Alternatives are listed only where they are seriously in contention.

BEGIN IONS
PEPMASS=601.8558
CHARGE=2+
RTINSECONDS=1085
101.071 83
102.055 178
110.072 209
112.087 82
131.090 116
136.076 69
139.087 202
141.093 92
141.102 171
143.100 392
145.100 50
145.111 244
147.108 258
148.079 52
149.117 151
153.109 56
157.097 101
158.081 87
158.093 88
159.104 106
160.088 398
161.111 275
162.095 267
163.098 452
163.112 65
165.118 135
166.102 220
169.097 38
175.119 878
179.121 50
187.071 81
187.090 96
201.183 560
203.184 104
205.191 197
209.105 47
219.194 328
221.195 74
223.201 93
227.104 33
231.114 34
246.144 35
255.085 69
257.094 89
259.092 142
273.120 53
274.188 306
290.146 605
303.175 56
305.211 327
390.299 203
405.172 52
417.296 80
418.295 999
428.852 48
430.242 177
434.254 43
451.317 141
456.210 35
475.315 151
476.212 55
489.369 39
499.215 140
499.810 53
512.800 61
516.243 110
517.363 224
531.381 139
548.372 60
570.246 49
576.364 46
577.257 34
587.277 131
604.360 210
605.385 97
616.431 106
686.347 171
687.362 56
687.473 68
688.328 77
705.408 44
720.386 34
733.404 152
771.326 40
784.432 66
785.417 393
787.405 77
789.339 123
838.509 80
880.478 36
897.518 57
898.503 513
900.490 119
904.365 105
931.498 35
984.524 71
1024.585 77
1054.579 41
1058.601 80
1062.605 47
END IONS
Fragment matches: 175.12 -> y1 +R; 290.15 -> y2 +D; 516.24 -> y4 +PE; 587.28 -> y5 +A; 686.35 -> y6 +V; 785.42 -> y7 +V; 418.30 -> b1 +[+304.2054]-I; 517.36 -> b2 +V; 616.43 -> b3 +V; 687.47 -> b4 +A; 158.09 -> y1-NH3; 273.12 -> y2-NH3; 499.22 -> y4-NH3; 570.25 -> y5-NH3; 390.30 -> a1; 489.37 -> a2; 102.06 -> immonium E; 112.09 -> immonium R-NH3; 305.21 -> whole tag
Top candidate: [+304.2054]-IVVAPEDR
Posterior probability: 99%
Elemental formula: C46[13C]7H91N14[15N]O16; Matched intensity: 32%; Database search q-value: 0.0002; Order taken from the database: P5-E6
Another precursor seems to contribute: [+304.2054]-LGEEFDETTADDR/3 at m/z 601.28, with 405.17 -> y3; 475.32 -> b2; 476.21 -> y4; 577.26 -> y5; 604.36 -> b3; 733.40 -> b4; 880.48 -> b5

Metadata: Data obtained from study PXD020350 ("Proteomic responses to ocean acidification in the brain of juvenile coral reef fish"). Organism: Acanthochromis polyacanthus. The study examines how elevated CO2 (short-term, long-term developmental and inter-generational exposure) affects the brain proteome of 5-week-old juvenile spiny damselfish whose parents were either behaviourally sensitive or tolerant to elevated CO2. Pools of three brains per treatment and parental phenotype were labelled with iTRAQ 8-plex, giving two experiments (two family lines) each mixing four CO2 treatments for two parental phenotypes. Conditions of this sample: material: whole brain; time: juvenile, 5 weeks old; extract: protein, tryptic peptides, SCX fractionated; mixed channels: control and elevated CO2 (short-term, long-term, inter-generational) for sensitive and tolerant parental phenotypes. Proteolytic enzyme: trypsin. What were the spectra measured on? Q Exactive HF.